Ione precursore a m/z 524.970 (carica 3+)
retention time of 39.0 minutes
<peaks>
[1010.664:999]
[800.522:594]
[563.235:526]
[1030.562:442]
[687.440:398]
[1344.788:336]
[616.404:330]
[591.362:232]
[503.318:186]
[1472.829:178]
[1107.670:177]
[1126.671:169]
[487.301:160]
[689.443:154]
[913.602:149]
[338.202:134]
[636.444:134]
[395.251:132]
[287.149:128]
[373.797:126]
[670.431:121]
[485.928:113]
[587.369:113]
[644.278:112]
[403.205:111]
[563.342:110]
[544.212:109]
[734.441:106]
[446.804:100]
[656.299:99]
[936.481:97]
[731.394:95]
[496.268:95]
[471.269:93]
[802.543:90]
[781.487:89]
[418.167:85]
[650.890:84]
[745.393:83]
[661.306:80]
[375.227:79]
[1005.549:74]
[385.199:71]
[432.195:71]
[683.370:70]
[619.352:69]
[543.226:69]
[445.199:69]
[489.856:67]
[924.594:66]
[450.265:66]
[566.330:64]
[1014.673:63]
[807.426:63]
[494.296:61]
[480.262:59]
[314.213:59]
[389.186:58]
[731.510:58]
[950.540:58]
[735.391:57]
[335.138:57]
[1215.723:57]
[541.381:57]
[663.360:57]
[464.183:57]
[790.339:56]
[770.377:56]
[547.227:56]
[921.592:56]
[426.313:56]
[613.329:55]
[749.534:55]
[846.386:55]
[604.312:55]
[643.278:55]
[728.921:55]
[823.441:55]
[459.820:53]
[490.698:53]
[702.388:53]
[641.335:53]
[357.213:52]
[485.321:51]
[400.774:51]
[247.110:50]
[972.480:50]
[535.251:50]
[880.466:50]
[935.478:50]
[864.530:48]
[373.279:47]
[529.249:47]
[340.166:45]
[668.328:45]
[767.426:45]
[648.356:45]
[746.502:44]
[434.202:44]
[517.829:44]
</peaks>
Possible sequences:
  VEYGNPIIAIKIDK, probability 0.99
Modifications: none
Calculated monoisotopic mass: 1571.8923 Da
Share of listed intensity explained: 39%
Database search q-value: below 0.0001
Protein: Heat shock protein Hsp90 (Fjoh_0260, A5FND0)
Observed mass: 1571.888 Da
Order not shown by the fragments: V1-E2, G4-N5, I12-K14
Peak identities: 375.227 (y3) | 503.318 (y4) | 616.404 (y5) | 687.440 (y6) | 800.522 (y7) | 913.602 (y8) | 1010.664 (y9) | 591.362 (y11^2) | 1344.788 (y12) | 563.235 (b5) | 357.213 (y3-H2O) | 1107.670 (y10-NH3) | 643.278 (b6-NH3) | 535.251 (a5) | 636.444 (PIIAIK internal)

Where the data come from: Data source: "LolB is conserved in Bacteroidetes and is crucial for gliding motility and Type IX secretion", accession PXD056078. Sample species: Flavobacterium johnsoniae. Digestion protease: trypsin. Data were collected on timsTOF Pro.